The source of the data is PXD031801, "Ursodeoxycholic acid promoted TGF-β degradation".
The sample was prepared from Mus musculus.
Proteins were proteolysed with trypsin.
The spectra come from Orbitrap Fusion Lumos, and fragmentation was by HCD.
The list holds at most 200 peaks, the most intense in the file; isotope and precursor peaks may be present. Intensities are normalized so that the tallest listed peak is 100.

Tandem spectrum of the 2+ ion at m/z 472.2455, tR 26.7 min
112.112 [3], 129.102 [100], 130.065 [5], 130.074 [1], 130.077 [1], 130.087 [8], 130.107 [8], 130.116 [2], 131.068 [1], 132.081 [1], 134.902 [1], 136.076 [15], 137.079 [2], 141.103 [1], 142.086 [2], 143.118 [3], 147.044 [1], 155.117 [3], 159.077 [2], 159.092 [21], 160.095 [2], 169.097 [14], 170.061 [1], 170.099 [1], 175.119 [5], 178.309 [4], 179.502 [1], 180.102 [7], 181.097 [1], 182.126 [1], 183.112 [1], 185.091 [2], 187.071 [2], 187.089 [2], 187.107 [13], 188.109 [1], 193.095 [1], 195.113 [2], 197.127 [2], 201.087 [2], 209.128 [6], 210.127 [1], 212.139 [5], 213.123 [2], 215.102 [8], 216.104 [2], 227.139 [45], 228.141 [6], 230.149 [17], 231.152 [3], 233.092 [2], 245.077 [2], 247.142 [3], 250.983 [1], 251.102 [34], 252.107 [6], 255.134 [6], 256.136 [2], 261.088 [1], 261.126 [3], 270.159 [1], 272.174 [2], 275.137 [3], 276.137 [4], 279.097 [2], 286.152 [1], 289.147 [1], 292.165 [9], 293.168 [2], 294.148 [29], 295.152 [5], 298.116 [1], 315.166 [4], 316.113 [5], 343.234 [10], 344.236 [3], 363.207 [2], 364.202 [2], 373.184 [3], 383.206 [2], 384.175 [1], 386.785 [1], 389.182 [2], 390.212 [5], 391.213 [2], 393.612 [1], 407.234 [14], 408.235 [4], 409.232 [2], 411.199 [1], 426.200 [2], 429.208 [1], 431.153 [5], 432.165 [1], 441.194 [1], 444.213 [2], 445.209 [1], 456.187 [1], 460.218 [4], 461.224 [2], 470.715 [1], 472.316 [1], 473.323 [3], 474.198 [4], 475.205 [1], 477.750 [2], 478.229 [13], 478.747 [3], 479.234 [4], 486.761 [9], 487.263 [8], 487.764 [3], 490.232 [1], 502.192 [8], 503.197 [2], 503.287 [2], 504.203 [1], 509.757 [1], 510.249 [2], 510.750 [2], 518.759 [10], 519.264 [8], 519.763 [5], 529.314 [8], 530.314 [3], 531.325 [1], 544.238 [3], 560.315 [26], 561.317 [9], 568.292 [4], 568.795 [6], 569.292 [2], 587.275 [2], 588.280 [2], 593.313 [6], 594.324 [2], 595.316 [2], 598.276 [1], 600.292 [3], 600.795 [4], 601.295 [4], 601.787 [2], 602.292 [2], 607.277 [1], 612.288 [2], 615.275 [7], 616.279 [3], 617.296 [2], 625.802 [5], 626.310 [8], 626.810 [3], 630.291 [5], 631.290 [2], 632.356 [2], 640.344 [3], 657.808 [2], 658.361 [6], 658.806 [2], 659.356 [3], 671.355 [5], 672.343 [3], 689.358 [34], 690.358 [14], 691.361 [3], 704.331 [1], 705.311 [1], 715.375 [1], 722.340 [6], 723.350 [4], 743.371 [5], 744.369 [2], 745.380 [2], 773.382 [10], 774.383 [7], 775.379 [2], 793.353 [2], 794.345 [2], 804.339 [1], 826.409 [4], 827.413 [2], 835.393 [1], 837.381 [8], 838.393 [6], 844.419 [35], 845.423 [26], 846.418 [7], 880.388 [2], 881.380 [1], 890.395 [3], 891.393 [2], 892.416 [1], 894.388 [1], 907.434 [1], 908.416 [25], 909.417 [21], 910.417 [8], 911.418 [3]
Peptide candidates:
- (+26.02)-DLEGLSQR (70%)
Explained peaks:
175.12  y1
227.14  a2
228.14  a2+i
255.13  b2
256.14  b2+i
286.15  y2-NH3
373.18  y3-NH3
384.18  b3
390.21  y3
391.21  y3+i
441.19  b4
560.32  y5
561.32  y5+i
689.36  y6
690.36  y6+i
691.36  y6+2i